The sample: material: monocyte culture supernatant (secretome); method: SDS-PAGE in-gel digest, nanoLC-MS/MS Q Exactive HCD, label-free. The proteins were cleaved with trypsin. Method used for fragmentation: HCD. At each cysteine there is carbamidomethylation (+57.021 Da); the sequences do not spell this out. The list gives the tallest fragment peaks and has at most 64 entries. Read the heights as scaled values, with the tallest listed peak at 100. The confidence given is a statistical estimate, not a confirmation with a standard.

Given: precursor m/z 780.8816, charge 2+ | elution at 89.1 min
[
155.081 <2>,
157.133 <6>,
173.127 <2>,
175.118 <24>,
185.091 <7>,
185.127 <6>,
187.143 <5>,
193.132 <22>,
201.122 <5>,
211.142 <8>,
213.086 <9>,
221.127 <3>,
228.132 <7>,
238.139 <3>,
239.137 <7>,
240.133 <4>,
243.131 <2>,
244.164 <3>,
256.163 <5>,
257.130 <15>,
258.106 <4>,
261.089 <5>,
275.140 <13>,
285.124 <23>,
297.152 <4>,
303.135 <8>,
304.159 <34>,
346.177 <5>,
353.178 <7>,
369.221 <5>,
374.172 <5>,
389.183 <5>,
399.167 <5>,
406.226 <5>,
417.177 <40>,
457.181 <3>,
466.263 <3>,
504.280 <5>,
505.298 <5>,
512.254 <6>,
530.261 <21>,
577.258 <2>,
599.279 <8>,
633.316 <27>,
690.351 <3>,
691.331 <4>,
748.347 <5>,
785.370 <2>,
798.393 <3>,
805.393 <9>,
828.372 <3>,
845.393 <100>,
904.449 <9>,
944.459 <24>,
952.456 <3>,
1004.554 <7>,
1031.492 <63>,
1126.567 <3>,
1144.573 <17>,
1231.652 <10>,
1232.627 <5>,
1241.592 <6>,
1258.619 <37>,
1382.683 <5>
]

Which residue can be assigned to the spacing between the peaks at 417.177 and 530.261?
The separation is 113.084, consistent with leucine or isoleucine (L/I) at residue mass 113.084.

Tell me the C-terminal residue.
Arginine, i.e. R.

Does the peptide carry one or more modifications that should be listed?
Yep: acetylation on the N-terminus and oxidation on M1.

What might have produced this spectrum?
[Acetyl]-M[Oxidation]INLSVPDTIDER - 0.99

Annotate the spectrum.
173.127 [int(LS-CO)] | 175.118 [y1] | 185.091 [int(PD-CO)] | 201.122 [int(LS)] | 213.086 [int(PD)] | 228.132 [int(IN)] | 239.137 [b2-CH4SO] | 275.140 [a2] | 285.124 [b2-H2O] | 303.135 [b2] | 304.159 [y2] | 353.178 [b3-CH4SO] | 389.183 [a3] | 399.167 [b3-H2O] | 417.177 [b3] | 466.263 [b4-CH4SO] | 512.254 [b4-H2O] | 530.261 [b4] | 599.279 [b5-H2O] | 633.316 [y5] | 748.347 [y6] | 828.372 [y7-NH3] | 845.393 [y7] | 944.459 [y8] | 1031.492 [y9] | 1126.567 [y10-H2O] | 1144.573 [y10] | 1241.592 [y11-NH3] | 1258.619 [y11]

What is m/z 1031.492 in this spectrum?
m/z 1031.492 is labelled y9, which refers to the last 9 residues (SVPDTIDER), charge 1+.

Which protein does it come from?
Plastin-2 (LCP1, P13796), residues 166 to 178; number of other genes with the same peptide: 1.